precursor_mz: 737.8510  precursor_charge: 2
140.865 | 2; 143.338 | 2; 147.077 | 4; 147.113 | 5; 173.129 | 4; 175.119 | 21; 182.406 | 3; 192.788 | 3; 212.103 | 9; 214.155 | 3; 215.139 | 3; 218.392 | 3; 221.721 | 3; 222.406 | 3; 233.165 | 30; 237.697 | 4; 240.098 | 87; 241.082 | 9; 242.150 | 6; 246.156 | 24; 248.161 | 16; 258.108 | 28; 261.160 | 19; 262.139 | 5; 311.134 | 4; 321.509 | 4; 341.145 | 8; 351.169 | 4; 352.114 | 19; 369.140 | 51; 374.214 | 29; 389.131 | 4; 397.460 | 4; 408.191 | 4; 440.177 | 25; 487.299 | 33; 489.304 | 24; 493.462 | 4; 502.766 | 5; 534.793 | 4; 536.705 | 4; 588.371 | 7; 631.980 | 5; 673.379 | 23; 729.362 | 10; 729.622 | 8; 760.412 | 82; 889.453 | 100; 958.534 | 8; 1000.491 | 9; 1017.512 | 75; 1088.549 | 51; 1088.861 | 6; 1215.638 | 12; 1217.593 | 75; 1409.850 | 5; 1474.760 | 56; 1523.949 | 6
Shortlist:
#1 EQEAQESWLQAR	99%
Formula: C62H95N19O23; Matched intensity: 69%; Cleavages seen: 10 of 11; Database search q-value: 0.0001; From protein: Rho guanine nucleotide exchange factor 28 (Arhgef28, P97433); Position in protein: 1461-1472; Protein's organism: Mus musculus; Precursor neutral mass: 1473.687 Da; Order taken from the database: E1-Q2
Annotation: y1 = 175.119, y2 = 246.156, y3 = 374.214, y4 = 487.299, y5 = 673.379, y6 = 760.412, y7 = 889.453, y8 = 1017.512, y9 = 1088.549, y10 = 1217.593, b2 = 258.108, y8-NH3 = 1000.491, b2-H2O = 240.098, b2-NH3 = 241.082, b3-H2O = 369.140, b4-H2O = 440.177, int. LQ-CO = 214.155, int. LQ = 242.150

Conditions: Sample source (organism): Mus musculus. Sample details: material: RNA pull-down eluate from differentiated neuronal cell lysate; extract: desthiobiotinylated RNA affinity purification. For digestion, trypsin was used. The instrument used was Q Exactive HF. Where isotope peaks gave a fragment's charge, it was converted to its singly charged m/z.